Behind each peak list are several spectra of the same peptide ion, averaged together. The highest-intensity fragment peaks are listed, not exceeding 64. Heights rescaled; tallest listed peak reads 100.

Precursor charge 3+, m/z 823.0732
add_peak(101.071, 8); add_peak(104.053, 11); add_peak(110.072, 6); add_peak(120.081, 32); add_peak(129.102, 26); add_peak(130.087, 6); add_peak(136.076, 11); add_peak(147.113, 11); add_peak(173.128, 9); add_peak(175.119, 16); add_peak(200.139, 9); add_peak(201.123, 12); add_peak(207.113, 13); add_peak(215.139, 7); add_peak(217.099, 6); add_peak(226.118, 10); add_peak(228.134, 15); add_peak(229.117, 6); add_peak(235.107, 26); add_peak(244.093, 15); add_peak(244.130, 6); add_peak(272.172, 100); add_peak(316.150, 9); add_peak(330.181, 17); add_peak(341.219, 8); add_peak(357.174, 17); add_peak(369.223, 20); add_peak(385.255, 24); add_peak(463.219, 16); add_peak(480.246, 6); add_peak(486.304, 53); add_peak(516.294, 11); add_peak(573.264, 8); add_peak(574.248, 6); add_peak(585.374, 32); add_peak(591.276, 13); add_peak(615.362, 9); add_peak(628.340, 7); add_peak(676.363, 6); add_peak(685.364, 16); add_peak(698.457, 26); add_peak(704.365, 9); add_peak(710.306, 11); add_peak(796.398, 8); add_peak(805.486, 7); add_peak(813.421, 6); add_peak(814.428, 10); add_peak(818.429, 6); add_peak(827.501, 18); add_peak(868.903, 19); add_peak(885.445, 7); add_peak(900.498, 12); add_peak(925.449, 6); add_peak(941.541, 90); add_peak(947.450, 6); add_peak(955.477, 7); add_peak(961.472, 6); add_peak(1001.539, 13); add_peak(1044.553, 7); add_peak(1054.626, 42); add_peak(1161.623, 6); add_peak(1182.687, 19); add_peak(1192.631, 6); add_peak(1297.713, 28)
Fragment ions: 101.071 [Q immonium], 104.053 [M immonium], 110.072 [H immonium], 120.081 [F immonium], 129.102 [y(1)-18], 130.087 [y(1)-17], 147.113 [y(1)], 226.118 [b(2)-18], 244.130 [b(2)], 868.903 [y(14)^2+], 885.445 [y(7)], 925.449 [y(15)^2+]
Call: DKLFNLPFNMNTFHQMWGVK
P(correct): 90%
Mods: none | Elemental formula: C115H167N29O28S2 | Monoisotopic mass: 2466.1977 Da | Explained intensity: 14% | Protein match: UDP-galactopyranose mutase (glf, P37747) | Position in protein: 88-107

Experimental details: The sample was obtained from Escherichia coli. Dissociation method: HCD.